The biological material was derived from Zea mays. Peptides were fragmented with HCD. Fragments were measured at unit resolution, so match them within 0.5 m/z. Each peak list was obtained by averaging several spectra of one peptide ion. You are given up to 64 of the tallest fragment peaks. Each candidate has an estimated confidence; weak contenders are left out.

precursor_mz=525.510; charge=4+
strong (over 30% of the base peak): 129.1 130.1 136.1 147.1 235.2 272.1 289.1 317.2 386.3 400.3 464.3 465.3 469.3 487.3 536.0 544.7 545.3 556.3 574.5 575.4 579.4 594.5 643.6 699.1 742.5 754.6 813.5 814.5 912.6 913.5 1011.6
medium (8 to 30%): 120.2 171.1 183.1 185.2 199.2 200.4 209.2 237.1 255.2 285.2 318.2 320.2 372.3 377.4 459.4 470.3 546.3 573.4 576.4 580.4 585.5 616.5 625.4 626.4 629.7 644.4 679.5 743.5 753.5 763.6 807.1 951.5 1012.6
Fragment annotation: immonium F (120.2); a1 or y1-H2O (129.1); immonium Y (136.1); y1 (147.1); b2-NH3 (255.2); b2 (272.1); y3 (317.2); a3 (372.3); b3 (400.3); y4 (464.3); y4 isotope (465.3); b4-H2O (469.3); b4 (487.3); b9++ (544.7); b5-H2O (556.3); y5 (579.4); y5 isotope (580.4); b10-H2O++ (585.5); b10++ (594.5); b12++ (679.5); y12++ (699.1); y6 (742.5); y6 isotope (743.5); y13++ (763.6); y14++ (807.1); y7 (813.5); y7 isotope (814.5); y8 (912.6); y8 isotope (913.5); b8 (951.5); y9 (1011.6); y9 isotope (1012.6)
Leading candidate: RDQSSETFHVVAYDFGIK [confident]
Molecular formula: C94H139N25O30
Calculated mass: 2098.0120 Da
Backbone bonds with an ion: 14 of 17
Order taken from the database: R1-D2, T7-F8, G16-I17